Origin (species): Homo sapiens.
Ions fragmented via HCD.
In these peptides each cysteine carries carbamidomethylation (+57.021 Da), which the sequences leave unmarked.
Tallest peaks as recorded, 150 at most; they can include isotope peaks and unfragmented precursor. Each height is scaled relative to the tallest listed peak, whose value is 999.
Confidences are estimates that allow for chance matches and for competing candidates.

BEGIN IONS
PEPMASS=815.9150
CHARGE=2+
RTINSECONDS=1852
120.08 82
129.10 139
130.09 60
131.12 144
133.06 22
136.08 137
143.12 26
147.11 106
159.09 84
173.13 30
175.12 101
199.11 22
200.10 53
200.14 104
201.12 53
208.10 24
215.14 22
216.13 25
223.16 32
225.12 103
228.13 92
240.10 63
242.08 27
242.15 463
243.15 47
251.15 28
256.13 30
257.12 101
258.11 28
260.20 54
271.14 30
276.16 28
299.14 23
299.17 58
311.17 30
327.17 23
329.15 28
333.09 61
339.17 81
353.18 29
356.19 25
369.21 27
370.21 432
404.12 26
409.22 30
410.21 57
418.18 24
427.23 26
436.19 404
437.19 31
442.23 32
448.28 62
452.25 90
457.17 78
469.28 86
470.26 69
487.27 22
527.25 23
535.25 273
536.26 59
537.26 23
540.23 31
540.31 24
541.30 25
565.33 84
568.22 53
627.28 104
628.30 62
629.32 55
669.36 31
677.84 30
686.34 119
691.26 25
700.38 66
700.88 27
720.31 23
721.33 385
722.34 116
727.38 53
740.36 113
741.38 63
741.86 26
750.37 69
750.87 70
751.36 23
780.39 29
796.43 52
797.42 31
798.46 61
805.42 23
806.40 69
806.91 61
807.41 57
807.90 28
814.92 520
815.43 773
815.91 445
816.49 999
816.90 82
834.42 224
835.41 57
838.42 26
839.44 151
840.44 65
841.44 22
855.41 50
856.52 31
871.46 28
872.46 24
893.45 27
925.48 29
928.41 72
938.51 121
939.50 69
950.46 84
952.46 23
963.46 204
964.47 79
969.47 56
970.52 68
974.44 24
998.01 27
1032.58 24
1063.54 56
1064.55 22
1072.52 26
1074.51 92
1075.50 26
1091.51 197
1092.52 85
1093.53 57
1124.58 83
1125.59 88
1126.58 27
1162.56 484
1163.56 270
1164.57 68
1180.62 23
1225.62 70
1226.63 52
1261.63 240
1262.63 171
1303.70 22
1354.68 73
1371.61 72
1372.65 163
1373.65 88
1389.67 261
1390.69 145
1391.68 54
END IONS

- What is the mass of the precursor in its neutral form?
  Applying (m/z − 1.00728) × 2 yields 1629.815 Da.

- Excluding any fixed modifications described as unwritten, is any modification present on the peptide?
  No.

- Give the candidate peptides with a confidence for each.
  IQQVAQEIWVCEK, probability 99%

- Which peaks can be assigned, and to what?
  147.11: y1 +K; 276.16: y2 +E; 436.19: y3 +C; 535.25: y4 +V; 721.33: y5 +W; 834.42: y6 +I; 963.46: y7 +E; 1091.51: y8 +Q; 1162.56: y9 +A; 1261.63: y10 +V; 1389.67: y11 +Q; 242.15: b2 +IQ; 370.21: b3 +Q; 469.28: b4 +V; 540.31: b5 +A; 797.42: b7 +QE; 129.10: y1-H2O; 130.09: y1-NH3; 418.18: y3-H2O; 1074.51: y8-NH3; 1372.65: y11-NH3; 686.34: y11-H2O++; 750.37: y12-H2O++; 750.87: y12-NH3++; 225.12: b2-NH3; 353.18: b3-NH3; 452.25: b4-NH3; 780.39: b7-NH3; 200.10: int AQ; 200.14: int QV-CO; 228.13: int QV; 240.10: int QE-H2O; 257.12: int QQ; 258.11: int QE; 299.17: int QVA; 329.15: int AQE; 356.19: int QQV; 427.23: int QQVA; 442.23: int AQEI; 159.09: immonium W; 243.15: b2 isotope; 437.19: y3 isotope; 536.26: y4 isotope; 537.26: y4 2nd isotope; 722.34: y5 isotope; 835.41: y6 isotope; 964.47: y7 isotope; 1075.50: y8-NH3 isotope; 1092.52: y8 isotope; 1093.53: y8 2nd isotope; 1163.56: y9 isotope; 1262.63: y10 isotope; 1373.65: y11-NH3 isotope

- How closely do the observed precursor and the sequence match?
  From the calculated m/z, 815.9165, an error of -1.9 ppm follows.